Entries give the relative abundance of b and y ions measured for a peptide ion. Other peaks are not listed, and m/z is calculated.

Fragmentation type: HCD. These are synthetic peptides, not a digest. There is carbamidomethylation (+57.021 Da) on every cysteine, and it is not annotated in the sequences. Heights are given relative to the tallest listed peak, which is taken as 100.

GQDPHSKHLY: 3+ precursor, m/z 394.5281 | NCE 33
182.081 49 y1
186.087 39 b2
295.165 34 y2
301.114 9 b3
392.709 100 y6²⁺
432.224 65 y3
441.235 98 y7²⁺
498.749 7 y8²⁺
560.319 10 y4
647.351 45 y5
784.410 34 y6
881.463 5 y7

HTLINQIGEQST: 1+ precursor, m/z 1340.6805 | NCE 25
239.114 14 b2
465.282 14 b4
579.325 18 b5
707.383 44 b6
820.468 100 b7
876.406 32 y8
1006.532 37 b9
1134.590 29 b10

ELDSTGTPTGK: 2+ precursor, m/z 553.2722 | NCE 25
147.113 3 y1
204.134 13 y2
243.134 29 b2
305.182 5 y3
331.179 2 y7²⁺
358.161 7 b3
374.695 4 y8²⁺
402.235 91 y4
432.209 5 y9²⁺
445.193 4 b4
488.751 4 y10²⁺
503.282 15 y5
546.241 3 b5
560.304 100 y6
603.262 1 b6
661.352 47 y7
704.310 3 b7
748.384 39 y8
801.362 1 b8
863.411 74 y9
902.410 1 b9
959.432 1 b10
976.495 2 y10

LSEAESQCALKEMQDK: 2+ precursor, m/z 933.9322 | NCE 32
147.113 32 y1
201.123 40 b2
262.140 57 y2
330.166 19 b3
390.198 38 y3
401.203 16 b4
521.239 63 y4
530.246 14 b5
617.278 11 b6
650.281 63 y5
669.313 48 y11²⁺
769.353 51 y13²⁺
778.376 89 y6
833.874 39 y14²⁺
877.390 47 y15²⁺
891.460 56 y7
962.498 47 y8
1122.528 67 y9
1337.619 100 y11
1466.661 38 y12
1537.698 12 y13

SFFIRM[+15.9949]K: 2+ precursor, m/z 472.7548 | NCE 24
147.113 6 y1
235.108 47 b2
282.170 1 y4²⁺
294.148 2 y2
355.705 59 y5²⁺
382.176 14 b3
399.702 1 b6²⁺
429.239 23 y6²⁺
450.249 16 y3
563.333 30 y4
651.361 3 b5
710.402 100 y5
798.397 4 b6
857.470 2 y6

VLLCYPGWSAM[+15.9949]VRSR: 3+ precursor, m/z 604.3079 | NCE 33
175.119 5 y1
213.160 64 b2
262.151 2 y2
326.244 7 b3
368.200 1 y6²⁺
411.716 2 y7²⁺
418.252 1 y3
486.274 2 b4
504.756 2 y8²⁺
517.320 1 y4
533.267 7 y9²⁺
581.793 100 y10²⁺
649.338 1 b5
663.325 51 y11²⁺
743.340 73 y12²⁺
799.882 68 y13²⁺
822.425 1 y7
856.424 8 y14²⁺
1008.504 1 y8
1065.526 1 y9
1162.579 2 y10

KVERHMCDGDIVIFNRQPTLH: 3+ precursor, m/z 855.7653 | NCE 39
156.077 100 y1
269.161 9 y2
391.211 3 b6²⁺
467.261 6 y4
471.226 3 b7²⁺
513.314 8 b4
528.739 6 b8²⁺
557.250 3 b9²⁺
614.763 57 b10²⁺
650.373 3 b5
671.306 12 b11²⁺
720.840 7 b12²⁺
781.414 4 b6
865.464 5 y7
985.988 2 b16²⁺
1012.532 14 y8
1056.471 9 b8
1125.616 12 y9
1224.685 4 y10
1228.520 16 b10